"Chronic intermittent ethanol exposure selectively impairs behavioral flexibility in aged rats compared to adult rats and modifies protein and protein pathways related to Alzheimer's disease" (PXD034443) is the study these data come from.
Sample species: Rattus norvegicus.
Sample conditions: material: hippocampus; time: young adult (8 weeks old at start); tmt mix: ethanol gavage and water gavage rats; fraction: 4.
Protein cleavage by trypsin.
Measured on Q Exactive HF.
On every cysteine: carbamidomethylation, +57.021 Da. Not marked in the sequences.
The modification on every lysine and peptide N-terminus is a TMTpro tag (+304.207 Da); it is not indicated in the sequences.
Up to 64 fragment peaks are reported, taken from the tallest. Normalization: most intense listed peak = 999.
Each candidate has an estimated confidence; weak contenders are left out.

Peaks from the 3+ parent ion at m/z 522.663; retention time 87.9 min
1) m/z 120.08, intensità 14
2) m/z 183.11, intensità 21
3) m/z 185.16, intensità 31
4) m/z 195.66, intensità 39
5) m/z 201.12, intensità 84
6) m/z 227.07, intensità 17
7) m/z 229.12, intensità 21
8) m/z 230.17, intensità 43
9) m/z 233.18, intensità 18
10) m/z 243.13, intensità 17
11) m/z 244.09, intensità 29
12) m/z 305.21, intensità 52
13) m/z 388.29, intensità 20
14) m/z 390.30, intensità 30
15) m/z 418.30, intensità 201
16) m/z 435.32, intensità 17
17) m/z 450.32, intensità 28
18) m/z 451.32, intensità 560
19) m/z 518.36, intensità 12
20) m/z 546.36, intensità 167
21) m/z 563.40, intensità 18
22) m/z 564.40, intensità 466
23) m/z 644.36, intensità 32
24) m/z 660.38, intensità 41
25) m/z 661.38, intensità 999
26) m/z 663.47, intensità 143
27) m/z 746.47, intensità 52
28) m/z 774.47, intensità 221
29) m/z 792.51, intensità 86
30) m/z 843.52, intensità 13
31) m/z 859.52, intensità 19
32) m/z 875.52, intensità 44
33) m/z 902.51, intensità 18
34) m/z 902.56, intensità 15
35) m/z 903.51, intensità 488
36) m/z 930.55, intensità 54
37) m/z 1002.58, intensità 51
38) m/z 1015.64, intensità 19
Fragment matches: internal-DI-CO = 201.12; internal-DI = 229.12; internal-IE = 243.13; internal-QD = 244.09; intact tag = 305.21; a1 = 390.30; b1 = 418.30; y1 = 451.32; a2 = 518.36; b2 = 546.36; y2 = 564.40; b3-NH3 = 644.36; b3 = 661.38; y3 = 663.47; a4 = 746.47; b4 = 774.47; y4 = 792.51; a5 = 875.52; b5 = 903.51; b6 = 1002.58
Possible peptides:
  IQDIEVLK - near certain
Elemental formula: C59[13C]14H126N12[15N]4O20; Monoisotopic mass: 1564.9685 Da; Explained intensity: 89%; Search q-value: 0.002; Protein: Leucine-rich glioma-inactivated protein 1 (Lgi1, Q8K4Y5); Residues: 321-328; Organism: Rattus norvegicus; Order not fixed by the main ion series: none